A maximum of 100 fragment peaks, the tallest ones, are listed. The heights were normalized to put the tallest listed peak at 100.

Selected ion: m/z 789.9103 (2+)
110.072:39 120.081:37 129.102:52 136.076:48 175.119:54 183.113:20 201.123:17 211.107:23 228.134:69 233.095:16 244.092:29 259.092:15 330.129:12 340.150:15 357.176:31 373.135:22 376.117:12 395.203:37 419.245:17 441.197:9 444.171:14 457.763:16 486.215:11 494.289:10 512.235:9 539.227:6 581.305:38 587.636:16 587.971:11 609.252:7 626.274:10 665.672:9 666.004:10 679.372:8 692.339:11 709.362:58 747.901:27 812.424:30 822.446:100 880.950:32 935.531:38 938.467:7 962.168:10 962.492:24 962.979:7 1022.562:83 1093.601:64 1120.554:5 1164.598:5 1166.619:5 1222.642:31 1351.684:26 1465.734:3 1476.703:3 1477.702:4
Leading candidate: LNEEASIIQSVGYR, probability 99%
Elemental formula: C68H111N19O24
Theoretical neutral mass: 1577.8049 Da
Precursor error: +0.7 ppm
Intensity explained: 67%
Bonds covered: 11 of 13
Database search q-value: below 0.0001
From protein: Breast cancer type 1 susceptibility protein homolog (Brca1, P48754)
Measured neutral mass: 1577.806 Da
Peak assignments: 136.076 -> imm. Y | 175.119 -> y1 | 183.113 -> SI-H2O internal | 201.123 -> SI internal | 211.107 -> b2-NH3 | 228.134 -> b2 | 244.092 -> NE internal | 259.092 -> EE internal | 330.129 -> EEA internal | 340.150 -> b3-NH3 | 357.176 -> b3 | 373.135 -> NEE internal | 395.203 -> y3 | 444.171 -> NEEA internal | 486.215 -> b4 | 581.305 -> y5 | 626.274 -> b6-H2O | 692.339 -> y6-NH3 | 709.362 -> y6 | 822.446 -> y7 | 935.531 -> y8 | 1022.562 -> y9 | 1093.601 -> y10 | 1222.642 -> y11 | 1351.684 -> y12 | 1465.734 -> y13

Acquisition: Sampled organism(s): Mus musculus. The sample: material: nuclear extract; extract: GFP-trap immunoprecipitate. Protein cleavage by trypsin. Instrument: Q Exactive HF-X (fragmentation by HCD).